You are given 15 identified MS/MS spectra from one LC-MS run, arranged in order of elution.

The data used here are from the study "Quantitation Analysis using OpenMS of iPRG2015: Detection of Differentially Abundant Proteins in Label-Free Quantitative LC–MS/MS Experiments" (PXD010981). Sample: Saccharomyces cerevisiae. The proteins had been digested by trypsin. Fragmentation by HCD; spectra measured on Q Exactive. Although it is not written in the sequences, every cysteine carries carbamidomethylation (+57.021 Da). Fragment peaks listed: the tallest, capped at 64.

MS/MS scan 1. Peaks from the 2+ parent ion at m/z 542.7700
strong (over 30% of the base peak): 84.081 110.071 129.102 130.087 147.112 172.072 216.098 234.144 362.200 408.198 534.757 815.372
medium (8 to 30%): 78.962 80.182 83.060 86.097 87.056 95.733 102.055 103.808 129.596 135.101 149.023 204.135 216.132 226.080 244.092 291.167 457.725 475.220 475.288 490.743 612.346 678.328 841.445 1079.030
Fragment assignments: 84.081 = immonium K-NH3 | 86.097 = immonium L/I | 87.056 = a1 | 102.055 = immonium E | 110.071 = immonium H | 129.102 = y1-H2O | 130.087 = y1-NH3 | 147.112 = y1 | 204.135 = y2 | 216.098 = a2 | 226.080 = b2-H2O | 244.092 = b2 | 291.167 = y3 | 362.200 = y4 | 475.288 = y5 | 612.346 = y6 | 841.445 = y8
ID: NETQHIASGK, secure, 99%
Calculated mass: 1083.5309 Da
Taxon: Saccharomyces cerevisiae
Measured neutral mass: 1083.525 Da

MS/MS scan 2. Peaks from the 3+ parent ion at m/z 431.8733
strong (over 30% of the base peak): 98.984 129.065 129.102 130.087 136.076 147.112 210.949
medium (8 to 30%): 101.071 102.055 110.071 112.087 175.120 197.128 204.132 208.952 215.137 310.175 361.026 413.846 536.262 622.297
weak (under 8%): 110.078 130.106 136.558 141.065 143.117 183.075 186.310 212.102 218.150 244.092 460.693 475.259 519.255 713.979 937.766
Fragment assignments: 101.071 = a2 | 102.055 = immonium E | 129.065 = b2 | 129.102 = y1-H2O | 130.087 = y1-NH3 | 130.106 = y1-H2O isotope | 136.076 = immonium Y | 147.112 = y1 | 310.175 = y2
ID: AGQDNGSKPEYK, probable, 90%
Calculated mass: 1292.5997 Da
Taxon: Saccharomyces cerevisiae
Measured neutral mass: 1292.598 Da

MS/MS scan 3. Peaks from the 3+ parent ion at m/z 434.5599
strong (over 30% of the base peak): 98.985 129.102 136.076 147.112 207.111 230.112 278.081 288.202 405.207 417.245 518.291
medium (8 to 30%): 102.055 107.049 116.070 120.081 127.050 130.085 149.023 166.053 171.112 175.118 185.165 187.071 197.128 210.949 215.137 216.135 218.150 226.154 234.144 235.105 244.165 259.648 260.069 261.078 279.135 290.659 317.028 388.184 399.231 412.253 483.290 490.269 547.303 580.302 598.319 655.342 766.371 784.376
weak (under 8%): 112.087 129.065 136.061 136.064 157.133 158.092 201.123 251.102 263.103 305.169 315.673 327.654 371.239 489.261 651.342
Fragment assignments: 102.055 = immonium E | 129.102 = y1-H2O | 130.085 = y1-NH3 | 147.112 = y1 | 216.135 = y2-H2O | 226.154 = b2 | 234.144 = y2 | 259.648 = y5++ | 290.659 = b6-H2O++ | 388.184 = y4-NH3 | 405.207 = y4 | 412.253 = b4 | 483.290 = b5 | 518.291 = y5 | 580.302 = b6-H2O | 598.319 = b6 | 655.342 = b7 | 766.371 = b8-H2O | 784.376 = b8
ID: KPSVADGELGNSK, secure, 99%
Calculated mass: 1300.6623 Da
Taxon: Saccharomyces cerevisiae
Measured neutral mass: 1300.658 Da

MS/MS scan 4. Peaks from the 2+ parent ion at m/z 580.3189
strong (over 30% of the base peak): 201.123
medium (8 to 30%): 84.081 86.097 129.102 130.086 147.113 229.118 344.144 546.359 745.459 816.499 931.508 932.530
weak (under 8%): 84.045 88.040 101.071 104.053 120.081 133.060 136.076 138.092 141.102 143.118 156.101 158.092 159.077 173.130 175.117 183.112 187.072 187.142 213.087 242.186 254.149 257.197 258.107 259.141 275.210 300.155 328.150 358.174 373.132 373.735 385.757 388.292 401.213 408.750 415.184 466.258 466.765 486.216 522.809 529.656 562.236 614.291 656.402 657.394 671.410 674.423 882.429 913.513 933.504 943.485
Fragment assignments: 84.045 = immonium Q-NH3 | 84.081 = immonium K-NH3 | 86.097 = immonium L/I | 88.040 = a1 | 101.071 = immonium Q | 129.102 = y1-H2O | 130.086 = y1-NH3 | 147.113 = y1 | 159.077 = internal GT | 187.072 = internal DA | 201.123 = a2 | 229.118 = b2 | 242.186 = internal LK | 257.197 = y2-H2O | 258.107 = internal DAA | 275.210 = y2 | 300.155 = internal LDA | 344.144 = b3 | 358.174 = internal AQGT | 388.292 = y3 | 408.750 = y8++ | 415.184 = b4 | 466.258 = y9++ | 486.216 = b5 | 522.809 = y10++ | 546.359 = y5 | 656.402 = y6-H2O | 657.394 = y6-NH3 | 674.423 = y6 | 745.459 = y7 | 816.499 = y8 | 913.513 = y9-H2O | 931.508 = y9
ID: DLDAAQGTLKK, secure, 99%
Calculated mass: 1158.6245 Da
Taxon: Saccharomyces cerevisiae
Measured neutral mass: 1158.623 Da

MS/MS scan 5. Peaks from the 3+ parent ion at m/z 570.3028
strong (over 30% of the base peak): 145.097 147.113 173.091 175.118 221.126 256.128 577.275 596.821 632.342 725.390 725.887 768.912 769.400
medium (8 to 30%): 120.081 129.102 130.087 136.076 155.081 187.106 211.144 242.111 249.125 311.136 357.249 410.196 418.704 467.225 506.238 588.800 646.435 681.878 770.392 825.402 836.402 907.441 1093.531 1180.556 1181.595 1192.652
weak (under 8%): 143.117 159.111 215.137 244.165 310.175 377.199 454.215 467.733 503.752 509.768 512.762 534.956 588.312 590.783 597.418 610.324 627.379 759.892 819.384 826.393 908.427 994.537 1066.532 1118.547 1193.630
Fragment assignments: 129.102 = y1-H2O | 130.087 = y1-NH3 | 145.097 = a2 | 147.113 = y1 | 155.081 = b2-H2O | 159.111 = internal SV-CO | 173.091 = b2 | 187.106 = internal SV | 211.144 = internal PI | 242.111 = b3-H2O | 357.249 = y3 | 588.312 = y10-NH3++ | 596.821 = y10++ | 632.342 = y11++ | 681.878 = y12++ | 725.390 = y13++ | 725.887 = y13++ isotope | 759.892 = y14-H2O++ | 768.912 = y14++ | 825.402 = y7-NH3 | 1192.652 = y10
ID: ATSSVAPPRQENNPIK, probable, 90%
Calculated mass: 1707.8904 Da
Taxon: Saccharomyces cerevisiae
Measured neutral mass: 1707.887 Da

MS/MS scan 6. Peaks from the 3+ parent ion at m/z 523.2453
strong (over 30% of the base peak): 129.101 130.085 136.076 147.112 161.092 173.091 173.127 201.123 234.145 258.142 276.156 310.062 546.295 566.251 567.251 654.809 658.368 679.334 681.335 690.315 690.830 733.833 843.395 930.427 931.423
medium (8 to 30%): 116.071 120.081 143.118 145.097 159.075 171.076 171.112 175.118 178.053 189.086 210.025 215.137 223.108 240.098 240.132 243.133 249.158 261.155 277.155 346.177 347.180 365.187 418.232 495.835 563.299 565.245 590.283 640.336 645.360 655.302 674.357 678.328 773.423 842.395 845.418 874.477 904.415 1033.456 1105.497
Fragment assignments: 120.081 = immonium F | 129.101 = y1-H2O | 130.085 = y1-NH3 | 147.112 = y1 | 161.092 = a2 | 171.076 = b2-H2O | 189.086 = b2 | 258.142 = y2-H2O | 276.156 = y2 | 590.283 = y10++ | 654.809 = y11++ | 690.315 = y12++ | 733.833 = y13++
ID: TSAEAAREEFAEEK, probable, 90%
Calculated mass: 1566.7162 Da
Taxon: Saccharomyces cerevisiae
Measured neutral mass: 1566.714 Da

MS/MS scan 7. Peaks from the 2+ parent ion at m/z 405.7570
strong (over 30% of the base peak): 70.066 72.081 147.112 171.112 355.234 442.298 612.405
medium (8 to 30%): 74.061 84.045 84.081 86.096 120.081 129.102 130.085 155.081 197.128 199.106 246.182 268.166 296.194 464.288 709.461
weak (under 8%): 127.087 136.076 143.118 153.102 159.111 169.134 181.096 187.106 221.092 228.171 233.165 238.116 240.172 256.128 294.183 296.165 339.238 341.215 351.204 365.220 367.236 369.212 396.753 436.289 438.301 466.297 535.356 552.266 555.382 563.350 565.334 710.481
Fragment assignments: 70.066 = immonium P | 72.081 = immonium V | 74.061 = a1 | 84.081 = immonium K-NH3 | 86.096 = immonium L/I | 127.087 = internal PG-CO | 129.102 = y1-H2O | 130.085 = y1-NH3 | 147.112 = y1 | 155.081 = internal PG | 169.134 = internal PV-CO | 171.112 = a2 | 181.096 = b2-H2O | 197.128 = internal PV | 199.106 = b2 | 228.171 = y2-H2O | 238.116 = b3-H2O | 246.182 = y2 | 256.128 = b3 | 268.166 = internal PGL | 296.194 = internal PVV | 341.215 = a4 | 351.204 = b4-H2O | 355.234 = y7++ | 367.236 = internal GLPV | 369.212 = b4 | 396.753 = p-H2O++ | 442.298 = y4 | 464.288 = internal PGLPV | 555.382 = y5 | 563.350 = internal PGLPVV | 565.334 = b6 | 612.405 = y6 | 709.461 = y7
ID: TPGLPVVK, secure, 99%
Calculated mass: 809.5011 Da
Taxon: Saccharomyces cerevisiae
Measured neutral mass: 809.499 Da

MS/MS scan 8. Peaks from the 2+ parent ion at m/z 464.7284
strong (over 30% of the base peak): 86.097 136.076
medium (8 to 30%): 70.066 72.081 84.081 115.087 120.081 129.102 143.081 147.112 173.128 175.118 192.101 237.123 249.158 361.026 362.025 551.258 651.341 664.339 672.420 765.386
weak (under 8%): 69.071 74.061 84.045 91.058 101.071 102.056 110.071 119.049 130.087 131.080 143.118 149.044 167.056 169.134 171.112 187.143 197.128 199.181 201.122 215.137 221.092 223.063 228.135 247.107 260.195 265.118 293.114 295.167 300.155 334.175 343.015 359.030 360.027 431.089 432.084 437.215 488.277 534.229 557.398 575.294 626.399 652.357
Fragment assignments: 74.061 = immonium T | 86.097 = immonium L/I | 120.081 = immonium F | 136.076 = immonium Y | 175.118 = y1 | 187.143 = internal TI-CO | 197.128 = internal TI-H2O | 215.137 = internal TI | 228.135 = internal IN | 237.123 = a2 | 247.107 = b2-H2O | 265.118 = b2 | 437.215 = y3 | 534.229 = y4-NH3 | 551.258 = y4 | 664.339 = y5 | 765.386 = y6
ID: YTINFDR, secure, 98%
Calculated mass: 927.4450 Da
Taxon: Saccharomyces cerevisiae
Measured neutral mass: 927.442 Da

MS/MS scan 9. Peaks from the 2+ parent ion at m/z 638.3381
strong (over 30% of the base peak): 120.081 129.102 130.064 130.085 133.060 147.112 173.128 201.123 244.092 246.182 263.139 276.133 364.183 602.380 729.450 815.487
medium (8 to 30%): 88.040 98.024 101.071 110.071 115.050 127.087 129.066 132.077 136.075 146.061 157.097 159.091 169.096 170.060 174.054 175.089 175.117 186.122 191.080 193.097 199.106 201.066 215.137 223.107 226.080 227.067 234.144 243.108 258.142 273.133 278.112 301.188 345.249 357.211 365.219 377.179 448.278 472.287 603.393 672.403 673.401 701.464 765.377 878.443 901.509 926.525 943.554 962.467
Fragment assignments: 88.040 = immonium D | 129.102 = y1-H2O | 130.085 = y1-NH3 | 147.112 = y1 | 173.128 = a2 | 201.123 = b2 | 962.467 = y9
ID: SLINDSLTLGDK, probable, 90%
Calculated mass: 1274.6718 Da
Taxon: Saccharomyces cerevisiae
Measured neutral mass: 1274.662 Da

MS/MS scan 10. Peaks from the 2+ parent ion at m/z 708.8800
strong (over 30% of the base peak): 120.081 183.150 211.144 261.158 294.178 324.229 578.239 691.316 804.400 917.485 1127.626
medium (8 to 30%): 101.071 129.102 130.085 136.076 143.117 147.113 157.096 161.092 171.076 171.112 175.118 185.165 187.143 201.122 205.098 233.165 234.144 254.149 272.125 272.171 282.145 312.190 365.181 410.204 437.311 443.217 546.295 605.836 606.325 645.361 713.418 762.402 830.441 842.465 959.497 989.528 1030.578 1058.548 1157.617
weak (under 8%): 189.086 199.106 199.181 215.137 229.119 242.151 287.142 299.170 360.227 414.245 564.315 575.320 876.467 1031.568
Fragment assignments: 161.092 = a2 | 171.076 = b2-H2O | 175.118 = y1 | 189.086 = b2 | 272.125 = b3-H2O | 294.178 = internal TPL-H2O | 312.190 = internal TPL | 324.229 = internal PLI | 437.311 = internal PLIL | 564.315 = y9++ | 578.239 = y4 | 605.836 = y10-H2O++ | 606.325 = y10-NH3++ | 691.316 = y5 | 804.400 = y6 | 917.485 = y7 | 1030.578 = y8 | 1127.626 = y9
ID: TSTPLILICNER, secure, 99%
Calculated mass: 1415.7443 Da
Taxon: Saccharomyces cerevisiae
Measured neutral mass: 1415.745 Da

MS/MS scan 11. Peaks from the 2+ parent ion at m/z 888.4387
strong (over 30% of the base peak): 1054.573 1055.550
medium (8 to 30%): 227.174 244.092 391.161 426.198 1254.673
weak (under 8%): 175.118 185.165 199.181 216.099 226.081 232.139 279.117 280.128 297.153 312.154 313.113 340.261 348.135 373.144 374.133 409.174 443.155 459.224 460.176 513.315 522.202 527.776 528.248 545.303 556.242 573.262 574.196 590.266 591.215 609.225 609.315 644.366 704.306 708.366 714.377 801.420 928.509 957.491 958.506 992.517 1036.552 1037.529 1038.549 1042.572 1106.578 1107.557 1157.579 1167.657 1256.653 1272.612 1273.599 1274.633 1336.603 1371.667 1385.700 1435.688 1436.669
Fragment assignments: 175.118 = y1 | 216.099 = a2 | 226.081 = b2-H2O | 232.139 = y2 | 244.092 = b2 | 279.117 = internal FM | 373.144 = b3-H2O | 374.133 = b3-NH3 | 391.161 = b3 | 513.315 = y5 | 522.202 = b4 | 527.776 = y11++ | 591.215 = b5-H2O | 609.225 = b5 | 704.306 = b6-H2O | 714.377 = y7 | 801.420 = y8 | 1036.552 = y11-H2O | 1037.529 = y11-NH3 | 1054.573 = y11 | 1167.657 = y12 | 1254.673 = y13 | 1385.700 = y14
ID: NEFMSIPGVSSNPLAGR, secure, 99%
Calculated mass: 1774.8672 Da
Taxon: Saccharomyces cerevisiae
Measured neutral mass: 1774.863 Da

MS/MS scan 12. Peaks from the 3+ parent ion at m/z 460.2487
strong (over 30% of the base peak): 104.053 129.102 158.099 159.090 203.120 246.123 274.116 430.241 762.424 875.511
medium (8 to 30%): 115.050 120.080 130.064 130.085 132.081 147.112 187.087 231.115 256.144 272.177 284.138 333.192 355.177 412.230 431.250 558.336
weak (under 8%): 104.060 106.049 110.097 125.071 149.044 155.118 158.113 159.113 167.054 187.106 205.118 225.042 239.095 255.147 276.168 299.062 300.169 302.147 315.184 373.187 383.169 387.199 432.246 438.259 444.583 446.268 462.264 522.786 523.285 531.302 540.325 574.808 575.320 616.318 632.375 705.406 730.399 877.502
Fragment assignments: 104.053 = immonium M | 120.080 = immonium F | 129.102 = y1-H2O | 130.085 = y1-NH3 | 147.112 = y1 | 159.090 = immonium W | 159.113 = internal VS-CO | 187.106 = internal VS | 203.120 = a2 | 231.115 = b2 | 246.123 = internal SW-CO | 256.144 = internal PW-CO | 272.177 = internal WL-CO | 274.116 = internal SW | 276.168 = internal FK | 284.138 = internal PW | 300.169 = internal WL | 333.192 = y2 | 355.177 = internal VSW-H2O | 373.187 = internal VSW | 387.199 = internal SWL | 412.230 = y3-H2O | 430.241 = y3 | 438.259 = y7++ | 522.786 = y8-NH3++ | 531.302 = y8++ | 540.325 = y4-H2O | 558.336 = y4 | 574.808 = y9++ | 705.406 = y5 | 762.424 = y6 | 875.511 = y7
ID: MVSWLGFKPWK, secure, 99%
Calculated mass: 1377.7267 Da
Taxon: Saccharomyces cerevisiae
Measured neutral mass: 1377.724 Da

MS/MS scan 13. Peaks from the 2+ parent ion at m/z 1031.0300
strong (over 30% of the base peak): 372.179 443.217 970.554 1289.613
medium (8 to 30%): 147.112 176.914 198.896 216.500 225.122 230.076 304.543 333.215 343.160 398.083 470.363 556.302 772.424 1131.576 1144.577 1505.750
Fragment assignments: 147.112 = y1 | 225.122 = b2-H2O | 333.215 = y3 | 343.160 = internal ENV | 372.179 = b3 | 443.217 = b4 | 556.302 = b5 | 772.424 = y7
ID: [+42.0106]-SLEAIVFDRSEPENVSVK, probable, 90%
Calculated mass: 2060.0426 Da
Taxon: Saccharomyces cerevisiae
Measured neutral mass: 2060.045 Da

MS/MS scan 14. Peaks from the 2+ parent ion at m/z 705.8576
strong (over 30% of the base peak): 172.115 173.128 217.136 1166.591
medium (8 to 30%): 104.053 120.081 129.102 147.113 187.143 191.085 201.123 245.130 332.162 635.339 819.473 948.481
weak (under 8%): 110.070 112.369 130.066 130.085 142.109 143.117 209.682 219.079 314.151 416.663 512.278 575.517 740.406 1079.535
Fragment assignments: 104.053 = immonium M | 120.081 = immonium F | 129.102 = y1-H2O | 130.085 = y1-NH3 | 147.113 = y1 | 173.128 = internal IS-CO | 191.085 = internal SM-CO | 201.123 = internal IS | 217.136 = a2 | 219.079 = internal SM | 245.130 = b2 | 314.151 = b3-H2O | 332.162 = b3 | 635.339 = y5 | 819.473 = y7 | 1079.535 = y9 | 1166.591 = y10
ID: MISMEAINNFIK, probable, 90%
Calculated mass: 1409.7047 Da
Taxon: Saccharomyces cerevisiae
Measured neutral mass: 1409.701 Da

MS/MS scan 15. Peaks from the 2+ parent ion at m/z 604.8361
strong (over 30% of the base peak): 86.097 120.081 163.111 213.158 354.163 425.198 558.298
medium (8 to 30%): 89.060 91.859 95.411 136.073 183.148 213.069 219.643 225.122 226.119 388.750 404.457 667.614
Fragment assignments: 86.097 = immonium L/I | 225.122 = b2 | 226.119 = internal PQ | 354.163 = b3 | 425.198 = b4 | 558.298 = y4
ID: [-17.0265]-QIEALIPQWK, probable, 90%
Calculated mass: 1207.6601 Da
Taxon: Saccharomyces cerevisiae
Measured neutral mass: 1207.658 Da